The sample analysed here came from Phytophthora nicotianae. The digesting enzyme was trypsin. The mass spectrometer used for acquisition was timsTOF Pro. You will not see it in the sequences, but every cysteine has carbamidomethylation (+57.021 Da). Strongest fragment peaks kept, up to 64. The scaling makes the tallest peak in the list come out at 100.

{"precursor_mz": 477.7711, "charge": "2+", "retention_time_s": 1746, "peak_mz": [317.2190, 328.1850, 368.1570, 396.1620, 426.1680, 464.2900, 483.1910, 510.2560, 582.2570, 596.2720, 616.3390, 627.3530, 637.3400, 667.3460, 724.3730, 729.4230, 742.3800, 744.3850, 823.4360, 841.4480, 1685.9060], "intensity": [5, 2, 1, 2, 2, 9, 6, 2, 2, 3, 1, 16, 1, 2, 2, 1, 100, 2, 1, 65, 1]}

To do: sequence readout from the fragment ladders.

Precursor (2+) at m/z 477.7711: neutral mass 953.528 Da.

y ladder, starting at 19.018 for water plus a proton, read from the C-terminus:
y? 317.2190: +298.2012 = an unread stretch
y? 464.2900: +147.0710 = F
y? 627.3530: +163.0630 = Y
y? 742.3800: +115.0270 = D
y? 841.4480: +99.0680 = V
Beyond the last y ion, up to the whole peptide (MH+): 113.09 = L/I

Partial sequence: LVDYF(298.2012 Da). Read L as L or I.

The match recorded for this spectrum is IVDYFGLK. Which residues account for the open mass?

298.2012 = GLK (calculated 298.200)
The peptide's calculated mass is 953.522 Da.

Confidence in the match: confident
Annotated peaks:
317.22  y3
328.19  b3
426.17  DYF internal
464.29  y4
483.19  DYFG internal
627.35  y5
724.37  y6-H2O
742.38  y6
823.44  y7-H2O
841.45  y7